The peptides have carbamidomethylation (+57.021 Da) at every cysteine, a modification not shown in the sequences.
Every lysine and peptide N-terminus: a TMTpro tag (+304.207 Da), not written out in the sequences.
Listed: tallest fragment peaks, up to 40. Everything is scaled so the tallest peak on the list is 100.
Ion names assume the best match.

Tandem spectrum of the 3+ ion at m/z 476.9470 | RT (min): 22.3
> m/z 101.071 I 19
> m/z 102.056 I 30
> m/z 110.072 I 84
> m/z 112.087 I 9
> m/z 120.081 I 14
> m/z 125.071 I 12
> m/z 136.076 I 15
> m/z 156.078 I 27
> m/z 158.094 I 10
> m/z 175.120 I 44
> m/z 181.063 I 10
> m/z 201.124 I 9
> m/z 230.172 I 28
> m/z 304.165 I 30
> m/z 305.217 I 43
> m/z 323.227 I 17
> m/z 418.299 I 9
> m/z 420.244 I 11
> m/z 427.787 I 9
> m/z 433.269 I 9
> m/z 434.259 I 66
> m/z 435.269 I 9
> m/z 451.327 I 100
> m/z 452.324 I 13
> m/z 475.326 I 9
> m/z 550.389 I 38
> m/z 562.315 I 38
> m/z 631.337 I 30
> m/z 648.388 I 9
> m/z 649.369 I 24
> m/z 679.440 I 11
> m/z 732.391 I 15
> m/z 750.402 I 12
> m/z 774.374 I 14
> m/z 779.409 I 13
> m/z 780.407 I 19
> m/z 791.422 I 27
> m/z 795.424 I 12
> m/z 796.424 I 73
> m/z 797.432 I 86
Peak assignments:
ion	m/z
Q immonium	101.071
E immonium	102.056
whole tag	305.217
b1	434.259
y1	451.327
y2	550.389
b2	562.315
b3-H2O	631.337
y3	679.440
b4-H2O	732.391
b4	750.402
Proposed peptide: EQSTEVK - very high
PTMs: only the fixed ones | Precursor error: +5.2 ppm | Explained intensity: 38% | Cleavages seen: 5 of 6 | Source protein: Oxidation resistance protein 1 (Oxr1, Q4KMM3) | Protein's organism: Mus musculus

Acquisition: Organism of origin: Mus musculus. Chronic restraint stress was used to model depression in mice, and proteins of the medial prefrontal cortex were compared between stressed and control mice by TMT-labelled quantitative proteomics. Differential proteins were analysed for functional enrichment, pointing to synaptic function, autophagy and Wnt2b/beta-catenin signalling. Sample details: material: medial prefrontal cortex. The proteins underwent trypsin digestion. The mass spectrometer used for acquisition was Orbitrap Fusion Lumos.